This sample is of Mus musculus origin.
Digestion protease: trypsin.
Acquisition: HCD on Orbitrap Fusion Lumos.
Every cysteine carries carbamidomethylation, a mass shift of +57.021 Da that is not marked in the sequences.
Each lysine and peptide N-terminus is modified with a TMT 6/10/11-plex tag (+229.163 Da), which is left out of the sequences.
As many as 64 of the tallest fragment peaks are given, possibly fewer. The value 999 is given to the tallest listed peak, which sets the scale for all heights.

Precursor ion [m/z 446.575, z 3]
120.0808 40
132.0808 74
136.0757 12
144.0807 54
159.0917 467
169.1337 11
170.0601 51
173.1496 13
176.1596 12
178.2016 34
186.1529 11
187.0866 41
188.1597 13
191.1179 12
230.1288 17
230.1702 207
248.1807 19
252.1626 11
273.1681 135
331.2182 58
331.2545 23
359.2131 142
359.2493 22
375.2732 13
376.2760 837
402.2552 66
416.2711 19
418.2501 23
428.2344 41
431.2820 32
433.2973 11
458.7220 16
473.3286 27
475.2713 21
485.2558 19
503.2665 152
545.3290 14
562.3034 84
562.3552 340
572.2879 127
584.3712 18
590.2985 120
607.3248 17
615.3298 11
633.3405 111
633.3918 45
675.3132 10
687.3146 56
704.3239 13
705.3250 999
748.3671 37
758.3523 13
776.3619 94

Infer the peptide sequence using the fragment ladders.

The precursor at m/z 446.575, charge 3+, has a neutral mass of 1336.703 Da.

With water plus a proton (19.018) as the starting point, the y ladder from the C-terminus reads:
y1 376.2760: +357.2582 = K(+229.16)
y2 562.3552: +186.0792 = W
y3 633.3918: +71.0366 = A
Final y -> MH+: 704.32 = unidentified residues

b ladder as read from the N-terminus, with a proton (1.007) as the base:
b1 359.2131: +358.2058 = E with the terminal +229.16
b3 503.2665: +144.0534 = a gap that fits G + S (order open)
b4 590.2985: +87.0320 = S
b5 705.3250: +115.0265 = D
b6 776.3619: +71.0369 = A
Delta mass, final b ion to full peptide (MH+ minus water): 543.34 = a gap that fits K(+229.16) + W (order open)

These steps get as far as E<144.0534>SDAWK, leaving the gaps open.

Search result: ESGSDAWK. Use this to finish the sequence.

144.0534 = SG (calculated 144.053)
Total: 1336.703 Da calculated, 1336.703 Da from the precursor.

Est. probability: 99%
Annotation: 376.2760 -> y1, 562.3552 -> y2, 633.3918 -> y3, 359.2131 -> b1, 503.2665 -> b3, 590.2985 -> b4, 705.3250 -> b5, 776.3619 -> b6, 359.2493 -> y1-NH3, 545.3290 -> y2-NH3, 273.1681 -> y2-NH3++, 428.2344 -> b2-H2O, 485.2558 -> b3-H2O, 572.2879 -> b4-H2O, 687.3146 -> b5-H2O, 758.3523 -> b6-H2O, 331.2182 -> a1, 418.2501 -> a2, 475.2713 -> a3, 562.3034 -> a4, 748.3671 -> a6, 159.0917 -> Imm-W, 230.1702 -> whole tag